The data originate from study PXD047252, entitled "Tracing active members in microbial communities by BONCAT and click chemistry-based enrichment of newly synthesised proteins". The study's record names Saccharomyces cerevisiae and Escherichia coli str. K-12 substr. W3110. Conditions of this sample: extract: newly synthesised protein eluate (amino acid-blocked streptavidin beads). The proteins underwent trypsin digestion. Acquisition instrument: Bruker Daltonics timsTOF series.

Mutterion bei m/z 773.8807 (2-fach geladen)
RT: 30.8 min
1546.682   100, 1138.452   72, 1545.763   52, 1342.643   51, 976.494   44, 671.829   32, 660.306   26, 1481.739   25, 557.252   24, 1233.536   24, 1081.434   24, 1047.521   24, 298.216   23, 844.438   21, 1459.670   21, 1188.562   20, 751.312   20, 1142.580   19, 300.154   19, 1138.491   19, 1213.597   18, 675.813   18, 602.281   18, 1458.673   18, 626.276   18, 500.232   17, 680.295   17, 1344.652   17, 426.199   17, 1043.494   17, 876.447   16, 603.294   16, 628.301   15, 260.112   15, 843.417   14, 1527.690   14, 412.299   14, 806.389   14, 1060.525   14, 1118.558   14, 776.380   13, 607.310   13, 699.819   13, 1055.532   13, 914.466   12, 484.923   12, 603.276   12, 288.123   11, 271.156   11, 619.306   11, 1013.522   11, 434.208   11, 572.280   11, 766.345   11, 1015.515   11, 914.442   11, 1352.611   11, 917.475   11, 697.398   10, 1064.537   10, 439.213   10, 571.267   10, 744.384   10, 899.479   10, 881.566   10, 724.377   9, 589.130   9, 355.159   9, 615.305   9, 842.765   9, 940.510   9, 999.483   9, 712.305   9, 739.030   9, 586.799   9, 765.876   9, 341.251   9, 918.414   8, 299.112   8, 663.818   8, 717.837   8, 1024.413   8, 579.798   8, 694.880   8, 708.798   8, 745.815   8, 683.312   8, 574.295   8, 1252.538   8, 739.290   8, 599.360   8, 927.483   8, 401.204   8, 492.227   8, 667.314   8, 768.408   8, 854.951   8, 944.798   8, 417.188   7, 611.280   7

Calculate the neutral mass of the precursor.
1545.747 Da = 2 × (m/z − 1.00728).

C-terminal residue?
Residue: serine (S).

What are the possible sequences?
DALEAAGLKADSAEVS
Confidence in the match: 0.99

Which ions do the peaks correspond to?
300.154 (b3) | 492.227 (y5) | 500.232 (b5) | 571.267 (b6) | 607.310 (b13++) | 615.305 (y13-H2O++) | 628.301 (b7) | 671.829 (b14++) | 806.389 (y8) | 940.510 (b10) | 976.494 (y10) | 1047.521 (y11) | 1055.532 (b11) | 1118.558 (y12) | 1142.580 (b12) | 1213.597 (b13) | 1342.643 (b14)

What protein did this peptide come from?
Probable transcriptional regulatory protein YebC (yebC, P67176, Escherichia coli), residues 184 to 199.

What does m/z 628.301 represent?
m/z 628.301 is identified as b7, representing the first 7 residues (DALEAAG), charge 1+.

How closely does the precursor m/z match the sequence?
Expected m/z 773.8834; deviation -3.5 ppm.